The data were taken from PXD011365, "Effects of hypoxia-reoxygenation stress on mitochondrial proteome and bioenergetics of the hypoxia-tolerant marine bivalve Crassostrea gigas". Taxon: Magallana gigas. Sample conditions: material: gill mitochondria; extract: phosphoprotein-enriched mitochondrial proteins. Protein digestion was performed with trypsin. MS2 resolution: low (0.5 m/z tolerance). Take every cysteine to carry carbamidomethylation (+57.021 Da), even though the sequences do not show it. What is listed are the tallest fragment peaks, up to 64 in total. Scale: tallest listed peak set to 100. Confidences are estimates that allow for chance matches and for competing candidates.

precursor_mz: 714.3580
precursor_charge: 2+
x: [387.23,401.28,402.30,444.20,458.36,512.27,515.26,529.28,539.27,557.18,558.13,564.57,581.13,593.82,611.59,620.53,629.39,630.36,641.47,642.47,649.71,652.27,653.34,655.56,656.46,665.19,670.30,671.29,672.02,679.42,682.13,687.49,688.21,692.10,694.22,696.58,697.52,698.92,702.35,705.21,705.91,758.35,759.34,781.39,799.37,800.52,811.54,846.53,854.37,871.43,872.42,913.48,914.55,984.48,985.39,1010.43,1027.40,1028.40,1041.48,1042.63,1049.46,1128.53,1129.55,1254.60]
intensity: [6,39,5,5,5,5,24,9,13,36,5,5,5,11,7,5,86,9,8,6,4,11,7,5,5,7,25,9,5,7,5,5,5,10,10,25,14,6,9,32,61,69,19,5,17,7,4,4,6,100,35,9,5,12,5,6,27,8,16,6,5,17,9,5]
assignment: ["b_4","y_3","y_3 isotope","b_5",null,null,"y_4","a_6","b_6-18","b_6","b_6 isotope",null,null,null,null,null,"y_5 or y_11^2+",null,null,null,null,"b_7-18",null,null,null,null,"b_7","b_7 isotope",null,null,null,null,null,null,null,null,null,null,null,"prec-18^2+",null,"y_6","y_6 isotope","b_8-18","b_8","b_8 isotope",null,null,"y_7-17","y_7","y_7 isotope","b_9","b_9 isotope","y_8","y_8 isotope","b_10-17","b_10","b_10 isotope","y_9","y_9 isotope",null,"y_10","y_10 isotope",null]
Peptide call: VAESGILENNPER - almost certain, 99%
Mods: none; Theoretical neutral mass: 1426.7052 Da; Explained intensity: 71%; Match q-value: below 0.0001; Organism: Magallana gigas; Measured neutral mass: 1426.701 Da